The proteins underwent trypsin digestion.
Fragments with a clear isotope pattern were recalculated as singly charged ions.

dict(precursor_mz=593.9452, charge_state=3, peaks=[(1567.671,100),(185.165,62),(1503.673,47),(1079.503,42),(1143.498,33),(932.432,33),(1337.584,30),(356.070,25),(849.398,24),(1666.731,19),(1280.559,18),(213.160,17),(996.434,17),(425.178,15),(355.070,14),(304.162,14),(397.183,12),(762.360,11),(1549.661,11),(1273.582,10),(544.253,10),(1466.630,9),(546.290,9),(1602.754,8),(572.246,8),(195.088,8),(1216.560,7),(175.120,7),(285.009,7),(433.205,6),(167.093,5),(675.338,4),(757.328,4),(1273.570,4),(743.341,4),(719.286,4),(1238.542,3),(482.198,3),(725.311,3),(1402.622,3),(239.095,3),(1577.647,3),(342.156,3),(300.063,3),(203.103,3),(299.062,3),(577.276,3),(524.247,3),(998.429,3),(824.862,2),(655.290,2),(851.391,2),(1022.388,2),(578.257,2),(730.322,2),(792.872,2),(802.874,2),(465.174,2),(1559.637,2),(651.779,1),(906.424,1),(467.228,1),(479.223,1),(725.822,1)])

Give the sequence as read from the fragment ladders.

A precursor at m/z 593.9452 with charge 3+ means a neutral mass of 1778.814 Da.

We read the y series from the C-terminus, starting from water plus a proton (19.018):
y1 175.120: +156.102 = R
y2 304.162: +129.042 = E
y3 433.205: +129.043 = E
y4 546.290: +113.085 = L/I
y5 675.338: +129.048 = E
y6 762.360: +87.022 = S
y7 849.398: +87.038 = S
y8 996.434: +147.036 = M(+15.99)
y9 1143.498: +147.064 = F
y10 1280.559: +137.061 = H
y11 1337.584: +57.025 = G
y12 1466.630: +129.046 = E
y13 1567.671: +101.041 = T
y14 1666.731: +99.060 = V
Mass difference, last y ion to MH+: 113.09 = L/I

Peptide: LVTEGHFM(ox)SSEIEER | calculated mass: 1778.815 Da. The steps do not tell L from I, so the letters chosen there are not shown by the ladders.

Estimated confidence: firm, 99%
Fragment annotation:
175.120	y1
304.162	y2
433.205	y3
546.290	y4
675.338	y5
762.360	y6
849.398	y7
996.434	y8
1143.498	y9
1280.559	y10
1337.584	y11
1466.630	y12
1567.671	y13
1666.731	y14
213.160	b2
932.432	y8-64
1079.503	y9-64
1216.560	y10-64
1273.582	y11-64
1402.622	y12-64
725.311	y12-17^2
1503.673	y13-64
1549.661	y13-18
824.862	y14-18^2
544.253	b10-18^2
185.165	a2
167.093	int. GH-28
195.088	int. GH
342.156	int. GHF
425.178	int. TEGH